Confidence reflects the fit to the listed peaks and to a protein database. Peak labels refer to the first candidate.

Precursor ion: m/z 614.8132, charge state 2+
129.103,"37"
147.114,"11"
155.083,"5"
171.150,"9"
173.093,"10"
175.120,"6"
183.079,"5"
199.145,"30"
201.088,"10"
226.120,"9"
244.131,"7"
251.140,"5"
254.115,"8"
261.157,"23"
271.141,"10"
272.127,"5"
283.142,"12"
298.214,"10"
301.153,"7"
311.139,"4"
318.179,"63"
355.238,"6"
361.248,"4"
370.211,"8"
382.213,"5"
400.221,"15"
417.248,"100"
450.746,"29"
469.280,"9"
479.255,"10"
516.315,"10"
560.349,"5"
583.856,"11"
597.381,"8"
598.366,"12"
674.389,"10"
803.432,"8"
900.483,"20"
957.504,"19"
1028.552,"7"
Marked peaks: {"y1 +K": 147.114, "y3 +TL": 361.248, "y5 +AQ": 560.349, "y6 +N": 674.389, "y7 +E": 803.432, "y8 +P": 900.483, "y8^2": 450.746, "y9 +G": 957.504, "y9^2": 479.255, "y10 +A": 1028.552, "b2 +EA": 201.088, "b3 +A": 272.127, "y1-18": 129.103, "b2-18": 183.079, "b3-18": 254.115, "b4-18": 311.139, "a2": 173.093, "a3": 244.131, "internal-AGP": 226.120, "internal-AQT-18": 283.142, "internal-AQT": 301.153}
First choice: EAAGPENAQTLK (prob. 0.99)
Modifications: none; Molecular formula: C51H85N15O20; Theoretical neutral mass: 1227.6095 Da; Precursor mass error: +1.9 ppm; Matched intensity: 41%; Bond coverage: 8 of 11; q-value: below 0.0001; Protein match: endopeptidase La (DEACI_0412, A0A8S0WL26); Position in protein: 135-146; Neutral mass: 1227.612 Da; Order taken from the database: E1-A2, A8-Q9, T10-L11

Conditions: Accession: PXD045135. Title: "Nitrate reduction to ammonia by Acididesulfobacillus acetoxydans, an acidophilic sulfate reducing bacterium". In terms of species, the sample is from Acididesulfobacillus acetoxydans. The sample: strain: DSM 29876; material: cells; medium: anoxic basal medium with glycerol and yeast extract; time: mid-exponential phase; treatment: nitrate as electron acceptor (20 mM nitrate). Protease for the digest: trypsin. Acquisition details: instrument Orbitrap Exploris 480, fragmentation HCD.